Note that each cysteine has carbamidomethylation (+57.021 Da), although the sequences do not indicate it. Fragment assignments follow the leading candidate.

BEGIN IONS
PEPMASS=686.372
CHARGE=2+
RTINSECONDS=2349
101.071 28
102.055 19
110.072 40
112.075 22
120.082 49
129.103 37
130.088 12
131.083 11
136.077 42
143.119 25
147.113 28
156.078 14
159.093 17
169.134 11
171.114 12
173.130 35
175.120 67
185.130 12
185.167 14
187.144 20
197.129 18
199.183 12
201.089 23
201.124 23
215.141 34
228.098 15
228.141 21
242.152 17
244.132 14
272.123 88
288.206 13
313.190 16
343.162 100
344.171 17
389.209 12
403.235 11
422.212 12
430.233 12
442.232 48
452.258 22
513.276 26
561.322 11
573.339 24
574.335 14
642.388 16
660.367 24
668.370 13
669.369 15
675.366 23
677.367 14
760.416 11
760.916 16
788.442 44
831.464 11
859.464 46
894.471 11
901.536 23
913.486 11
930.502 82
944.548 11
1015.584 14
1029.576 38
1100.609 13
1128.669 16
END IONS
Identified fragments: 101.071 is immonium Q; 102.055 is a1+; 143.119 is int. AV-CO; 171.114 is int. AV; 175.120 is y1+; 201.089 is b2+; 242.152 is int. AAV; 244.132 is a3+; 272.123 is b3+; 313.190 is int. AAAV; 343.162 is b4+; 403.235 is y3+; 430.233 is y8++; 442.232 is b5+; 513.276 is b6+; 573.339 is y5+; 660.367 is y6+; 677.367 is prec-H2O++; 788.442 is y7+; 859.464 is y8+; 913.486 is y9-NH3+; 930.502 is y9+; 1029.576 is y10+; 1100.609 is y11+
Top candidate: [Formyl]-TAAAVAAQSGILDR 90%
Formula: C57H98N18O21; Calculated monoisotopic mass: 1370.7154 Da; Matched intensity: 51%; Bonds covered: 10 of 13; Observed mass: 1370.729 Da; Residues whose order the peaks leave open: T1-A2, G10-I11, L12-D13

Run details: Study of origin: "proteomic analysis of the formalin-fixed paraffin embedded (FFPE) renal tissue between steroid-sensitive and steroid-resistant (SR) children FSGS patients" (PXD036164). Sample: Homo sapiens. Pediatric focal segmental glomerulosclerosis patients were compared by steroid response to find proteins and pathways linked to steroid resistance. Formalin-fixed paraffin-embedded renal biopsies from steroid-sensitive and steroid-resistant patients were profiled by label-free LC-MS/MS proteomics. Sample details: material: kidney biopsy, formalin-fixed paraffin-embedded; clinical group: focal segmental glomerulosclerosis (children). The proteins had been digested by trypsin. Fragment spectra were generated by HCD and measured on Q Exactive HF.